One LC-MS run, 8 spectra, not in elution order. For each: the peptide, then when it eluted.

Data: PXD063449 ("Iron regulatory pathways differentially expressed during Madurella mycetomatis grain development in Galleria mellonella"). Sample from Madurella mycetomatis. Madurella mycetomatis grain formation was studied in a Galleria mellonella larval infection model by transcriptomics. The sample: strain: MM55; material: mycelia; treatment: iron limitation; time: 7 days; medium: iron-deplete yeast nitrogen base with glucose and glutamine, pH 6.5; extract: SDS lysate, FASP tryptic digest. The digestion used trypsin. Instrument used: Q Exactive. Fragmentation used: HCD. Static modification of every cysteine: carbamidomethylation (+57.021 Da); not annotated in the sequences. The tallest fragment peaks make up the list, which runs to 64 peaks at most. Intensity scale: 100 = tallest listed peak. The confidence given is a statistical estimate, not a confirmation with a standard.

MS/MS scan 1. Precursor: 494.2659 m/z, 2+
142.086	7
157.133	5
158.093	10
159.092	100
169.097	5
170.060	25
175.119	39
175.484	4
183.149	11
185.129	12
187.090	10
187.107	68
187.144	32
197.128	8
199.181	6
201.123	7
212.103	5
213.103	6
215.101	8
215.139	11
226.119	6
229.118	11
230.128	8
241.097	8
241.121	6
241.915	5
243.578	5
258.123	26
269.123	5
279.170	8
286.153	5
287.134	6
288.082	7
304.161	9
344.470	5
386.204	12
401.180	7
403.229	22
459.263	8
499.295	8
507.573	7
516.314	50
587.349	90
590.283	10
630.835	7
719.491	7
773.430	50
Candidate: DVWAIVER
Conf.: 99%
Peak identities: y1 at 175.12, y2 at 304.16, y3 at 403.23, y4 at 516.31, y5 at 587.35, y6 at 773.43, b2 at 215.10, b3 at 401.18, y1-NH3 at 158.09, y2-H2O at 286.15, y2-NH3 at 287.13, y3-NH3 at 386.20, a2 at 187.11, int(AI-CO) at 157.13, int(AI) at 185.13, int(VE-CO) at 201.12, int(VE) at 229.12, int(WA-CO) at 230.13, int(WA) at 258.12, Imm-W at 159.09
RT (min): 59.7

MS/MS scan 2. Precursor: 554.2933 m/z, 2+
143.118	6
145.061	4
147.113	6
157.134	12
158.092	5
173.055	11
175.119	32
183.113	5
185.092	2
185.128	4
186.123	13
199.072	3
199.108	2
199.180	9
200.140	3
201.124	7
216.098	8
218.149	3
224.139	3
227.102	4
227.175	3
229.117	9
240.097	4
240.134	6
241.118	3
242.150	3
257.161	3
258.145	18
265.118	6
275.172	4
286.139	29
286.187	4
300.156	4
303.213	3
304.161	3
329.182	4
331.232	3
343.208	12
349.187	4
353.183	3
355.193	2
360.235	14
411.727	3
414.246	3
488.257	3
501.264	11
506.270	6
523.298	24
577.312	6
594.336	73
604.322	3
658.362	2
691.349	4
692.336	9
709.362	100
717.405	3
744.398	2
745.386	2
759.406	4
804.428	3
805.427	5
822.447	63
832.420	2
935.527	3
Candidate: DGLLDAYGKR
Conf.: 99%
Peak identities: y1 at 175.12, y2 at 303.21, y3 at 360.24, y4 at 523.30, y5 at 594.34, y6 at 709.36, y7 at 822.45, y7²⁺ at 411.73, y8 at 935.53, b2 at 173.06, b3 at 286.14, y1-NH3 at 158.09, y2-NH3 at 286.19, y3-NH3 at 343.21, y4-NH3 at 506.27, y5-NH3 at 577.31, y6-H2O at 691.35, y6-NH3 at 692.34, y7-H2O at 804.43, a2 at 145.06, a3 at 258.15, int(GK) at 186.12, int(LL-CO) at 199.18, int(LD-CO) at 201.12, int(LL) at 227.18, int(LD) at 229.12, int(LDA) at 300.16, int(YGK) at 349.19
RT (min): 30.7

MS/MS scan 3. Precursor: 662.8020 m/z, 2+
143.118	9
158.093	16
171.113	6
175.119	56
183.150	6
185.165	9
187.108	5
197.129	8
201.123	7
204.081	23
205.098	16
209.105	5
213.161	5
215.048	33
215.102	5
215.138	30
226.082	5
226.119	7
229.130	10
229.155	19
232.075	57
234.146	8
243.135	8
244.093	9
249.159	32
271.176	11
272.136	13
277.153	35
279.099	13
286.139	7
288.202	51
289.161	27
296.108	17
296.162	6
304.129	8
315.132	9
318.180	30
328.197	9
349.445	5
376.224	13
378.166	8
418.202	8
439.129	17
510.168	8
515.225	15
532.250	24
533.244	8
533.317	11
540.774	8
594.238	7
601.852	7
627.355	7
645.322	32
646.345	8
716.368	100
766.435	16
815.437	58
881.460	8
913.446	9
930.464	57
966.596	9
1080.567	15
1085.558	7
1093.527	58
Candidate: ACYDVALNENR
Conf.: 99%
Peak identities: y1 at 175.12, y2 at 289.16, y3 at 418.20, y4 at 532.25, y6 at 716.37, y7 at 815.44, y8 at 930.46, y9 at 1093.53, b2 at 232.08, b4 at 510.17, y1-NH3 at 158.09, y2-NH3 at 272.14, y4-NH3 at 515.23, a2 at 204.08, int(VA-CO) at 143.12, int(VA) at 171.11, int(DV-CO) at 187.11, int(DV) at 215.10, int(NE-H2O) at 226.08, int(NE) at 244.09, int(YD) at 279.10, int(DVA) at 286.14, int(YDV) at 378.17, int(CYD) at 439.13
RT (min): 28.1

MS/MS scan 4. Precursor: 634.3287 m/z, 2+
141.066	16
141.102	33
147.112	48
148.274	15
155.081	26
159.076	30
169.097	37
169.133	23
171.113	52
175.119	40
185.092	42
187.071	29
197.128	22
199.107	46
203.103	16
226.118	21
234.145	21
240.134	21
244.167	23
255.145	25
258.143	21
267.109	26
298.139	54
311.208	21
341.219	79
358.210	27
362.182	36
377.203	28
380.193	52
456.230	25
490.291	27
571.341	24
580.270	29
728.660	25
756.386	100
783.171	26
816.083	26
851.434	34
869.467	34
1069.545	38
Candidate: TPAEIHELTEK
Conf.: 99%
Peak identities: y1 at 147.11, y3 at 377.20, y4 at 490.29, y6 at 756.39, y7 at 869.47, y9 at 1069.55, b2 at 199.11, y2-H2O at 258.14, a2 at 171.11, int(PAE) at 298.14, int(EIH-H2O) at 362.18, int(EIH) at 380.19
RT (min): 22.4

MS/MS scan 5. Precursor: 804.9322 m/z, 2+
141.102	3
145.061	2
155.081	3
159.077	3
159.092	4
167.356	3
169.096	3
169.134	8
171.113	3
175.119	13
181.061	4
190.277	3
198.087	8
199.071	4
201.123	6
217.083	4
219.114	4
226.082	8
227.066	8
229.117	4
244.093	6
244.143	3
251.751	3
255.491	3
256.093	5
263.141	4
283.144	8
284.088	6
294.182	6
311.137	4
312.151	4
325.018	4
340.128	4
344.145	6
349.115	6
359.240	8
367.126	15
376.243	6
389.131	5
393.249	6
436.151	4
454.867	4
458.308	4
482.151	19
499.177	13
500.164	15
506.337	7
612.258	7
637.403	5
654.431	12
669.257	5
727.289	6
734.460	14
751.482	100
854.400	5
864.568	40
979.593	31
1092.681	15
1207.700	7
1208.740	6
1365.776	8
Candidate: QDGTDLDLPPVVLAR
Conf.: 99%
Peak identities: y1 at 175.12, y3 at 359.24, y4 at 458.31, y6 at 654.43, y7 at 751.48, y7²⁺ at 376.24, y8 at 864.57, y9 at 979.59, y10 at 1092.68, y11 at 1207.70, y13 at 1365.78, b2 at 244.09, y6-NH3 at 637.40, y7-NH3 at 734.46, b2-H2O at 226.08, b2-NH3 at 227.07, b3-NH3 at 284.09, b5-H2O at 499.18, b5-NH3 at 500.16, b6-H2O at 612.26, b7-H2O at 727.29, int(GT) at 159.08, int(TD-H2O) at 199.07, int(DL-CO) at 201.12, int(TD) at 217.08, int(DL) at 229.12, int(PPV) at 294.18, int(DLD) at 344.15, int(DGTD) at 389.13, int(PPVV) at 393.25, int(PPVVL) at 506.34
RT (min): 66.5

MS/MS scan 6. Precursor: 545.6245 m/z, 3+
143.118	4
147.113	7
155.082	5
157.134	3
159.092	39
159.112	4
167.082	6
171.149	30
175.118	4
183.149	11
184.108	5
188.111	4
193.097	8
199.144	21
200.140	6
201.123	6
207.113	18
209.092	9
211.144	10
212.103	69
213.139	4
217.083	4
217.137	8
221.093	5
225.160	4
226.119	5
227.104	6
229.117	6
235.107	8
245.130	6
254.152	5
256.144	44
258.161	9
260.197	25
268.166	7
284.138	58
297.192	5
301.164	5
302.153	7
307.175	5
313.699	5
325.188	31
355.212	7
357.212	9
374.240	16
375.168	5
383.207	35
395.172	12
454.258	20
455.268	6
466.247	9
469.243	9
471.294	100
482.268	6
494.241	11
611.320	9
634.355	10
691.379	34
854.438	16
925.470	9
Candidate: VVEPWVAYGYPNLK
Conf.: 99%
Peak identities: y1 at 147.11, y2 at 260.20, y3 at 374.24, y4 at 471.29, y5 at 634.36, y6 at 691.38, y7 at 854.44, y8 at 925.47, b2 at 199.14, b5 at 611.32, y3-NH3 at 357.21, y4-NH3 at 454.26, a2 at 171.15, int(PN-CO) at 184.11, int(YG-CO) at 193.10, int(VE-CO) at 201.12, int(AY-CO) at 207.11, int(EP-H2O) at 209.09, int(PN) at 212.10, int(YG) at 221.09, int(EP) at 227.10, int(VE) at 229.12, int(AY) at 235.11, int(PW-CO) at 256.14, int(PW) at 284.14, int(PNL) at 325.19, int(YPN) at 375.17, int(PWV) at 383.21, Imm-W at 159.09
RT (min): 65.3

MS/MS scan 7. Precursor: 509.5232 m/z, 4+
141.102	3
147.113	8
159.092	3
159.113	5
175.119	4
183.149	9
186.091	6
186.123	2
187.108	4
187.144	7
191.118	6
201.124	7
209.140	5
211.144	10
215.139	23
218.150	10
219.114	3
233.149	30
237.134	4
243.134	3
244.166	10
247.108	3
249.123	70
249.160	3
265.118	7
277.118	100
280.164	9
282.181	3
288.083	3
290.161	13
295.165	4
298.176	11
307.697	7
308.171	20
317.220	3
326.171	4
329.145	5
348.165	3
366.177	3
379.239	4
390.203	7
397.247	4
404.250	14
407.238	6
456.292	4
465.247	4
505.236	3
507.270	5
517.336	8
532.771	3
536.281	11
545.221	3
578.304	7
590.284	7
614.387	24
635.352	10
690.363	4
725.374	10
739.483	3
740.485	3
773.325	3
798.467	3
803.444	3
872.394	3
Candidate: GIHVEVKEGDDLEPLSVAK
Conf.: 99%
Peak identities: y1 at 147.11, y2 at 218.15, y3 at 317.22, y3²⁺ at 159.11, y4 at 404.25, y5 at 517.34, y6 at 614.39, y6²⁺ at 307.70, b3 at 308.17, b4 at 407.24, b5 at 536.28, b6 at 635.35, b10²⁺ at 532.77, b11²⁺ at 590.28, y2-NH3 at 201.12, b3-H2O at 290.16, int(PLS-H2O) at 280.16, int(GDD) at 288.08, int(PLS) at 298.18, int(HVE-H2O) at 348.17, int(HVE) at 366.18, int(PLSV) at 397.25, int(HVEV) at 465.25
RT (min): 39.2

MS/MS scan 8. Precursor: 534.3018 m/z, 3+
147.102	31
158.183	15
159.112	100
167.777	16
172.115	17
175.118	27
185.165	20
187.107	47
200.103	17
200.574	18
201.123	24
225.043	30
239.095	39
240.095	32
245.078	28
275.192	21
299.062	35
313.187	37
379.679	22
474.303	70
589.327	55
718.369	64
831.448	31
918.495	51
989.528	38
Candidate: SVLAQIASIEDLVSR
Conf.: 99%
Peak identities: y1 at 175.12, y4 at 474.30, y5 at 589.33, y6 at 718.37, y7 at 831.45, y8 at 918.50, y9 at 989.53, b2 at 187.11, a2 at 159.11, int(AQ) at 200.10, int(SI) at 201.12, int(ED) at 245.08, int(LAQ) at 313.19
RT (min): 87.1